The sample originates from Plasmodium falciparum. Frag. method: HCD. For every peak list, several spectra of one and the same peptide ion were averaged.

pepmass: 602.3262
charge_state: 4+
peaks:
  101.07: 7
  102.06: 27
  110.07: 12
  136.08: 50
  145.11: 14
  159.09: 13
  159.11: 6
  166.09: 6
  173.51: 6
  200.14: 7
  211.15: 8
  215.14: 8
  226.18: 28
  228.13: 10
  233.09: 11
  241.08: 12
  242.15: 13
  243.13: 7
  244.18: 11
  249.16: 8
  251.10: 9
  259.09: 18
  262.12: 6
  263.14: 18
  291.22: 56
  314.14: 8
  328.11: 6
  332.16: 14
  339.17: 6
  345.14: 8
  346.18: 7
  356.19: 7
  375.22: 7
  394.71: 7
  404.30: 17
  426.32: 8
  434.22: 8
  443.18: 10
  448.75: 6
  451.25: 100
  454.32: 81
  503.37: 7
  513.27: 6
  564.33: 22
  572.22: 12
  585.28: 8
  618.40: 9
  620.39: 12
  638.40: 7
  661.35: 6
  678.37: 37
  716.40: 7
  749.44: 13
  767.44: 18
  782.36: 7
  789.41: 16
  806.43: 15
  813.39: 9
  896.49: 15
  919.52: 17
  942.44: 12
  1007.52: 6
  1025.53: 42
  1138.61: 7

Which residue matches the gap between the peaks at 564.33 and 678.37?
Peak-to-peak difference 114.04; matches asparagine (N), residue mass 114.04.

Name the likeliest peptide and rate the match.
* (itraq4)-VPLPSEEEIYSVLQNIC(cam)K(itraq4) (0.99)

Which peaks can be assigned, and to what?
101.07 immonium Q | 102.06 immonium E | 136.08 immonium Y | 145.11 intact tag | 200.14 int(NI-CO) | 211.15 int(PL) | 215.14 int(EI-CO) | 228.13 int(NI) | 233.09 int(YS-H2O) | 241.08 int(EE-H2O) | 242.15 int(LQ) | 243.13 int(EI) | 244.18 b1 | 251.10 int(YS) | 259.09 int(EE) | 291.22 y1 | 314.14 int(PSE) | 356.19 int(LQN) | 426.32 a3 | 434.22 y2-NH3 | 443.18 int(PSEE) | 451.25 y2 | 454.32 b3 | 564.33 y3 | 572.22 int(PSEEE) | 620.39 b5-H2O | 638.40 b5 | 661.35 y4-NH3 | 678.37 y4 | 749.44 b6-H2O | 767.44 b6 | 789.41 y5-NH3 | 806.43 y5 | 896.49 b7 | 919.52 y6 | 1007.52 b8-H2O | 1025.53 b8 | 1138.61 b9

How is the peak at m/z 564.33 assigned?
At m/z 564.33: y3, corresponding to the last 3 residues (ICK), charge 1+.

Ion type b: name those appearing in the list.
b1, b3, b5, b6, b7, b8 and b9.

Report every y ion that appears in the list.
y1, y2, y3, y4, y5 and y6.